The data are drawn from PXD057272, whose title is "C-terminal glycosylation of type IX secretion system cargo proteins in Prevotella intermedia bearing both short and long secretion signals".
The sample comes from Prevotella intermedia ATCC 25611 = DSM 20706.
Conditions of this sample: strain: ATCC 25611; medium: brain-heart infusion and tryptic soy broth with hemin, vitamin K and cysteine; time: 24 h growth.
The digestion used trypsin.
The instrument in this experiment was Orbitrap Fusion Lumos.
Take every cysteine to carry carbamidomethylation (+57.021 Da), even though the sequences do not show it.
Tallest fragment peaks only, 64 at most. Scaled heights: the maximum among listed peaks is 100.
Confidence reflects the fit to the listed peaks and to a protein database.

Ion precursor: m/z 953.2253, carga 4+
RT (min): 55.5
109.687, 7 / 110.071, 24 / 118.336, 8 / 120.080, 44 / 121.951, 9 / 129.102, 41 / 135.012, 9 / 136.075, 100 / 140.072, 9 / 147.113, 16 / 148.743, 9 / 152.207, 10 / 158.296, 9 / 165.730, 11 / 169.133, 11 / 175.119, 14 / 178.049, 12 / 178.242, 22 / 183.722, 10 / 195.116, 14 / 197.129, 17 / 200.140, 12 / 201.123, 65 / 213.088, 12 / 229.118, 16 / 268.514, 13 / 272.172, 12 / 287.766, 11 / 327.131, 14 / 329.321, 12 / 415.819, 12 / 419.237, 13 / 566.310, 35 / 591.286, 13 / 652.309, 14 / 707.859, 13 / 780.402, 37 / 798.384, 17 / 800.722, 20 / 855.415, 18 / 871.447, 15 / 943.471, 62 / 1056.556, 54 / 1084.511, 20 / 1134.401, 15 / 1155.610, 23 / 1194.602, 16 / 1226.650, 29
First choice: DIPVYHSDVKPYEVYDKDGSYLAVLYVDFFPR
Confidence: 90%
Competing matches: none in contention
Modifications: none
Formula: C181H257N39O52
Theoretical neutral mass: 3808.8665 Da
Mass error: +1.5 ppm
Bonds covered: 11 of 31
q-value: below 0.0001
Residues whose order the peaks leave open: D1-I2, P3-Y12, E13-L22, V27-D28
Peak labels: 110.071 = immonium H | 120.080 = immonium F | 136.075 = immonium Y | 169.133 = int(PV-CO) | 175.119 = y1 | 197.129 = int(PV) | 201.123 = a2 | 229.118 = b2 | 272.172 = y2 | 419.237 = y3 | 566.310 = y4 | 707.859 = b12^2+ | 780.402 = y6 | 943.471 = y7 | 1056.556 = y8 | 1155.610 = y9 | 1194.602 = y30^3+ | 1226.650 = y10